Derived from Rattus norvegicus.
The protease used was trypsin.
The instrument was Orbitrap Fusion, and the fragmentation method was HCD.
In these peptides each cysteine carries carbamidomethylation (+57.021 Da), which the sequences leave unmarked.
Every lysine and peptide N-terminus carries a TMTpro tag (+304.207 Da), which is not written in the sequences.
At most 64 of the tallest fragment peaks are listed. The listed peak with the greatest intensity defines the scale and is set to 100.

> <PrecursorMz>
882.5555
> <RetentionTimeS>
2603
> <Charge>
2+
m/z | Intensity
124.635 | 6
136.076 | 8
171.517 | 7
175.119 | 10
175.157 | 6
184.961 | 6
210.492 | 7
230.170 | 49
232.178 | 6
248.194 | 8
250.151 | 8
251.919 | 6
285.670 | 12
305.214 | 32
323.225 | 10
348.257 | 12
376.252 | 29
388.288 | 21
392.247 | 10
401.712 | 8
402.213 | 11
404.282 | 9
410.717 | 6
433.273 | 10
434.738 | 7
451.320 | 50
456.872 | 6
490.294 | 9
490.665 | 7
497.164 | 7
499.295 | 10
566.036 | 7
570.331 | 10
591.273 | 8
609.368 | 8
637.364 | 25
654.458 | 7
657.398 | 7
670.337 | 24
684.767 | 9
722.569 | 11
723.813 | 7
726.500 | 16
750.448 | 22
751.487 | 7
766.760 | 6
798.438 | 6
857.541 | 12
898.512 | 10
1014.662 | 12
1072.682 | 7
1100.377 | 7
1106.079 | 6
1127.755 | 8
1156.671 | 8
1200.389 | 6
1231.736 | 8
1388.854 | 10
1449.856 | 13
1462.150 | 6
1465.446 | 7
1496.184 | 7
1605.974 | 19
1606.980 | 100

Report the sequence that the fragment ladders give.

Precursor: m/z 882.5555; charge: 2+; neutral mass: 1763.096 Da.

y series from the C-terminal end, starting value H2O + H+ (19.018):
y1 451.320: +432.302 = K(+304.21)
y3 1014.662: +563.342 = a gap that could be K(+304.21) + M
y4 1127.755: +113.093 = L/I
y 1388.854: +261.099 = a gap that could be F + N
Intact peptide (MH+) less the final y ion: 375.25 = A with the terminal +304.21

From a start of one proton (1.007), the b ions read from the N-terminal end:
b1 376.252: +375.245 = A with the terminal +304.21
b2 433.273: +57.021 = G
b3 490.294: +57.021 = G
b4 637.364: +147.070 = F
b5 750.448: +113.084 = L/I
Gap between the last b ion and the whole peptide (MH+, less water): 995.65 = a gap that this step does not resolve

Together the steps give AGGFL{563.342}K, with each open stretch written as its mass. L stands for leucine or isoleucine, which have the same mass.

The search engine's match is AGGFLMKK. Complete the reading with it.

MK[TMTpro] accounts for the 563.342 gap (calc. 563.343).
Calculated mass 1763.095 Da; observed 1763.096 Da.

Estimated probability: 0.95
Explained peaks: {"tag ion": 305.214, "a1": 348.257, "b1": 376.252, "b2": 433.273, "y1": 451.320, "b3": 490.294, "a4": 609.368, "b4": 637.364, "b7^2": 657.398, "b5": 750.448, "y3": 1014.662, "y4": 1127.755, "y7": 1388.854}